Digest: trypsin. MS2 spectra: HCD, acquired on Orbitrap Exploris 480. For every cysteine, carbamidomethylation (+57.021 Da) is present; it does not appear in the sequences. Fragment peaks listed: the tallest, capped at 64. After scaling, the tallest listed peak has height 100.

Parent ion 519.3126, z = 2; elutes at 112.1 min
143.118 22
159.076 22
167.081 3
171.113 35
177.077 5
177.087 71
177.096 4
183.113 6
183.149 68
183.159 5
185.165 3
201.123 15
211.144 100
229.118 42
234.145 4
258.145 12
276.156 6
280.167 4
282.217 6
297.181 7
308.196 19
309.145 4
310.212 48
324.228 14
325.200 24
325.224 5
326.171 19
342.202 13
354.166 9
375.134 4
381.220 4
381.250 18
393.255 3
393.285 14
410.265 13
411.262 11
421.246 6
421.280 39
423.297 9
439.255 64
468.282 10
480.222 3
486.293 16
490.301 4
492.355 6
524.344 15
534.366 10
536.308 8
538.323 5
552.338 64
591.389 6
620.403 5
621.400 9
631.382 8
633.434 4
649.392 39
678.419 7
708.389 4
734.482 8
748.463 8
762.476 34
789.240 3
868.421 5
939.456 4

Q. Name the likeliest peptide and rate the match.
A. IDLPLPIVAS 90%

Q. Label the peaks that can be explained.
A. 211.144 int LP | 177.087 y2 | 183.149 int LP-28 | 439.255 b4 | 552.338 b5 | 310.212 int PIV | 229.118 b2 | 421.280 int LPLP | 649.392 b6 | 171.113 int VA | 762.476 b7 | 143.118 int VA-28 | 159.076 y2-18 | 308.196 int PLP | 326.171 int DLP | 381.250 int PIVA | 486.293 y5 | 524.344 a5 | 201.123 a2 | 324.228 int LPL | 342.202 b3 | 258.145 y3-18 | 411.262 a4 | 468.282 y5-18 | 423.297 int LPIV | 621.400 a6 | 631.382 b6-18 | 734.482 a7 | 678.419 y7-18 | 591.389 int PLPIVA | 276.156 y3 | 421.246 b4-18

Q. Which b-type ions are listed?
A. b2, b3, b4, b5, b6 and b7.

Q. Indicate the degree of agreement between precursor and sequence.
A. Compared with the calculated m/z (519.3157), the error amounts to -6.0 ppm.

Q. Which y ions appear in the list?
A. y2, y3 and y5.